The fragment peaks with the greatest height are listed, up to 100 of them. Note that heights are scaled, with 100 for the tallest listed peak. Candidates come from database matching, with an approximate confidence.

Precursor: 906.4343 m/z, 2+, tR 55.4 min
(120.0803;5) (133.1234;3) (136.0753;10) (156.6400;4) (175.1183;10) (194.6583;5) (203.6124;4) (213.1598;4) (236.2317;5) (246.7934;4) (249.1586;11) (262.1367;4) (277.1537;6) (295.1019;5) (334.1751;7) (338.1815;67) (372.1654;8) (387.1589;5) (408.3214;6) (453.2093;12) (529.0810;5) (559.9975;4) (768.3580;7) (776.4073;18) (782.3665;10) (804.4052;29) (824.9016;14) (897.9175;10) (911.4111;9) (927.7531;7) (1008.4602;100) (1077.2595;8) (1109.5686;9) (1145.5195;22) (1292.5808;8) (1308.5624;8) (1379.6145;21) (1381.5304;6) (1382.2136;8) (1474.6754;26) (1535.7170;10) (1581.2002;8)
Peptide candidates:
#1 YLGVSFHPELTDDYR	0.99
Mods: none; Elemental formula: C83H118N20O26; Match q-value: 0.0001; Protein: Pyridoxal 5'-phosphate synthase subunit PdxT (pdxT, Q99W83); Taxon: Staphylococcus aureus; Order taken from the database: L10-D12
What each peak is:
  120.08 imm. F
  136.08 imm. Y
  175.12 y1
  249.16 a2
  277.15 b2
  334.18 b3
  338.18 y2
  372.17 internal-SFH
  453.21 y3
  768.36 y13^2+
  776.41 a7
  782.37 y6
  804.41 b7
  824.90 y14^2+
  897.92 precursor-NH3^2+
  911.41 y7
  1008.46 y8
  1145.52 y9
  1292.58 y10
  1379.61 y11
  1474.68 b13
  1535.72 y13

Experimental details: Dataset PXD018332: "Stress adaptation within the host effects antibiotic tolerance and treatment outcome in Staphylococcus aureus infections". Material from Staphylococcus aureus was analysed. enzyme=trypsin. Measurements were performed with Q Exactive as the instrument.